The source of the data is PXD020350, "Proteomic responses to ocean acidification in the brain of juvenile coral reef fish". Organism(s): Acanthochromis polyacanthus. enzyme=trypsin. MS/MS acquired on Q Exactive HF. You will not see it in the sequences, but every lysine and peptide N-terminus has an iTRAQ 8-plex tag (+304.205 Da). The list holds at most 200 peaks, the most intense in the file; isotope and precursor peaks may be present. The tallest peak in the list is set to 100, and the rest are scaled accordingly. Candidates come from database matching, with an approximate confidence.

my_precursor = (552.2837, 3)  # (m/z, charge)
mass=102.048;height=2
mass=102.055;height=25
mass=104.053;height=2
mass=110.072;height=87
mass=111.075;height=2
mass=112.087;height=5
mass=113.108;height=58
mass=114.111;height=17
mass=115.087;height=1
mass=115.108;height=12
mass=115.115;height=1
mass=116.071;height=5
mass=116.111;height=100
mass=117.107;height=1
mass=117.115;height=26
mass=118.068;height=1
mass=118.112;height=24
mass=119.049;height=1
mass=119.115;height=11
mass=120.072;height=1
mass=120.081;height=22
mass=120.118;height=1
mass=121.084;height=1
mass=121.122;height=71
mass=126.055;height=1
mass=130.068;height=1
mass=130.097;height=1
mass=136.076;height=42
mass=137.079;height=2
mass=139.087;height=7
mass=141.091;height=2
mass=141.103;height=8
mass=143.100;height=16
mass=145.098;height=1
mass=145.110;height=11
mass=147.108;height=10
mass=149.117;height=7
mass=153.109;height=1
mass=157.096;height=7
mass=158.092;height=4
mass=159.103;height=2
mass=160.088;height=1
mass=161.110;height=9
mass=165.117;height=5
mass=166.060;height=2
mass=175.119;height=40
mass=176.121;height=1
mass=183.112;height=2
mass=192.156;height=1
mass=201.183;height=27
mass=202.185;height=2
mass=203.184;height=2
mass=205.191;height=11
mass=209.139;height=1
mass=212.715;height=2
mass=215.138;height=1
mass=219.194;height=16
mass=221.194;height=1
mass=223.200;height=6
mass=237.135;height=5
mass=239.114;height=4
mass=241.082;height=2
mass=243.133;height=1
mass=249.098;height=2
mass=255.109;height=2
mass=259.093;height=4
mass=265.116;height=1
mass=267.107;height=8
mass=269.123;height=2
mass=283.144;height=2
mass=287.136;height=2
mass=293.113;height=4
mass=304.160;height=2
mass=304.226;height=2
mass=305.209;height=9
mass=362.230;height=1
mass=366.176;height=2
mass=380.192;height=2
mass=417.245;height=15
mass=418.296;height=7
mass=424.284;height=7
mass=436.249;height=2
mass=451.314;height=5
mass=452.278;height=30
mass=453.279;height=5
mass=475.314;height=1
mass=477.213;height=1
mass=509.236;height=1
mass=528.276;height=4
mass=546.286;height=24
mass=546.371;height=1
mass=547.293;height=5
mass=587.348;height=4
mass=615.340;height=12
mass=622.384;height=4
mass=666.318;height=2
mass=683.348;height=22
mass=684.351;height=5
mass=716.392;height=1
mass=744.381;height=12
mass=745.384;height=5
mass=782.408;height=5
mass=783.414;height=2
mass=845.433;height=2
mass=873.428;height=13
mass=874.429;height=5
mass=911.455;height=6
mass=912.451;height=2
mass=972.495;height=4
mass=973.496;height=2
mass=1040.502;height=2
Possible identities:
1. FYEEVHELER: 0.99
Modified residues: only the fixed ones
Monoisotopic mass: 1653.8305 Da
Precursor error: -0.8 ppm
Intensity explained: 77%
Bonds covered: 9 of 9
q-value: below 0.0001
Ions assigned:
Imm-E: 102.06
Imm-H: 110.07
Imm-H M+1: 111.08
Imm-R-NH3: 112.09
tag reporter: 113.11
tag reporter: 114.11
tag reporter: 115.11
tag reporter: 115.12
tag reporter: 116.11
tag reporter: 117.11
tag reporter: 117.12
tag reporter: 118.11
tag reporter: 119.12
tag reporter: 120.12
tag reporter: 121.12
Imm-Y: 136.08
Imm-Y M+1: 137.08
y1-NH3: 158.09
y1: 175.12
y1 M+1: 176.12
internal VH-CO: 209.14
internal EL-CO: 215.14
internal VH: 237.14
internal HE-CO: 239.11
internal EE-H2O: 241.08
internal EL: 243.13
internal HE-H2O: 249.10
internal EE: 259.09
internal YE-CO: 265.12
internal HE: 267.11
y2-NH3: 287.14
internal YE: 293.11
y2: 304.16
tag ion: 305.21
internal EVH: 366.18
internal HEL: 380.19
y3: 417.25
a1: 424.28
b1: 452.28
b1 M+1: 453.28
internal HELE: 509.24
y4-H2O: 528.28
y4: 546.29
y4 M+1: 547.29
a2: 587.35
b2: 615.34
y5-NH3: 666.32
y5: 683.35
y5 M+1: 684.35
a3: 716.39
b3: 744.38
b3 M+1: 745.38
y6: 782.41
y6 M+1: 783.41
a4: 845.43
b4: 873.43
b4 M+1: 874.43
y7: 911.46
y7 M+1: 912.45
b5: 972.50
b5 M+1: 973.50
y8: 1040.50